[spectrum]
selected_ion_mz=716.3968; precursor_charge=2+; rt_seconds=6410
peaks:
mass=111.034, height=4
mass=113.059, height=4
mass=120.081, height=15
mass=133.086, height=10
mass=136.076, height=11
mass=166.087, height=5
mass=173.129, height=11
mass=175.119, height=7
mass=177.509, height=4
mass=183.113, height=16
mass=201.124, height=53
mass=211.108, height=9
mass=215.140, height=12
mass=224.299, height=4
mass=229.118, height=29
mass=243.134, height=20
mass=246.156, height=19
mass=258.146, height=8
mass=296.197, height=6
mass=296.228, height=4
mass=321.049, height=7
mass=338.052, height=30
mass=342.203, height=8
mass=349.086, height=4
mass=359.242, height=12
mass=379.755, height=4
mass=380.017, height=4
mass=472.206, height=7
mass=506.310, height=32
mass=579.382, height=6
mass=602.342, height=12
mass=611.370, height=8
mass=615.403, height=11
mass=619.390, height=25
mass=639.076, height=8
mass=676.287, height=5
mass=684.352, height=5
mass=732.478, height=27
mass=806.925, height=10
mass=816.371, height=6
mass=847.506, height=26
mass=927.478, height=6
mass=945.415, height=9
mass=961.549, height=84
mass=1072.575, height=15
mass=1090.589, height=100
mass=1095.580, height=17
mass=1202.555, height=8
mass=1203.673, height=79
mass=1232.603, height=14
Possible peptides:
  EVIENDLLFIAR [confident]
PTMs: none | Theoretical neutral mass: 1430.7769 Da | Precursor mass error: +1.5 ppm | Share of listed intensity explained: 70% | Protein's organism: Homo sapiens
What each peak is:
immonium F 120.08
y1 175.12
a2 201.12
b2-H2O 211.11
int(IE-CO) 215.14
b2 229.12
int(IE) 243.13
y2 246.16
b3 342.20
y3 359.24
int(IEND) 472.21
y4 506.31
y10^2+ 602.34
y5 619.39
y6 732.48
y7 847.51
y8 961.55
y9-H2O 1072.58
y9 1090.59
y10 1203.67

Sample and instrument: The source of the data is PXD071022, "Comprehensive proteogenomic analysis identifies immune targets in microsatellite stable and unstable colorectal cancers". The sample was taken from Homo sapiens. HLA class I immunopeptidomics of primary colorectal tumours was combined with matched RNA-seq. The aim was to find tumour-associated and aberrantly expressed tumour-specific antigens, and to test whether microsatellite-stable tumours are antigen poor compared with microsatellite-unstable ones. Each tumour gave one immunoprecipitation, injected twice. Experimental condition: material: primary tumor tissue (colon); clinical group: colorectal adenocarcinoma; extract: HLA class I peptides (W6/32 immunoprecipitation). Was there a digestion step? No, the peptides were measured without protease treatment. Mass spectrometer: Orbitrap Ascend.